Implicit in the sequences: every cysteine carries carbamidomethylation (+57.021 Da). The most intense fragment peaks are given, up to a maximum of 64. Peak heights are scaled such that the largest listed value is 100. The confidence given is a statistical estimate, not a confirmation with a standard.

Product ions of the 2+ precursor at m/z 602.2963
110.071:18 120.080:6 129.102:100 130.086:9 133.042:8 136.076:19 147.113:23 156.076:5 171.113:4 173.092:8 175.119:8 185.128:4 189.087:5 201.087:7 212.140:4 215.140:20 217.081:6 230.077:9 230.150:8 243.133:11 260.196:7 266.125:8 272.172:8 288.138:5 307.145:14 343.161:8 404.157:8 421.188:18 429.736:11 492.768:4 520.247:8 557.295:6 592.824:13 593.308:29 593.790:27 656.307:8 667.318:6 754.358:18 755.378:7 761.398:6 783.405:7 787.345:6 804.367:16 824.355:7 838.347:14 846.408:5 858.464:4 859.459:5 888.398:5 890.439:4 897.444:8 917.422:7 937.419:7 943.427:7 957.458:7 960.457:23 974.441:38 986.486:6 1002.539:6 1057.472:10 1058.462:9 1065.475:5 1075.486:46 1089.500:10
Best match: KTGYSFVNCK [near certain]
Molecular formula: C53H82N14O16S
Error: +2.2 ppm
Intensity explained: 53%
Backbone bonds with an ion: 9 of 9
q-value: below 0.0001
Source protein: Elongation factor Ts, mitochondrial (Tsfm, Q9CZR8)
Residues: 55-64
Measured neutral mass: 1202.578 Da
Labelled peaks: 147.113 y1, 307.145 y2, 421.188 y3, 520.247 y4, 667.318 y5, 754.358 y6, 917.422 y7, 974.441 y8, 1075.486 y9, 230.150 b2, 783.405 b7, 897.444 b8, 1057.472 b9, 129.102 y1-H2O, 130.086 y1-NH3, 404.157 y3-NH3, 1058.462 y9-NH3, 212.140 b2-H2O, 593.790 p-NH3++, 120.080 immonium F, 133.042 immonium C(cam), 136.076 immonium Y

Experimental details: Sample: Mus musculus. Sample conditions: material: primary myoblasts; genotype: floxed control (Tnf flox); time: 2 days differentiation; extract: cytoplasmic protein fraction. The proteins underwent trypsin digestion. Run on Orbitrap Exploris 480, fragmented with HCD.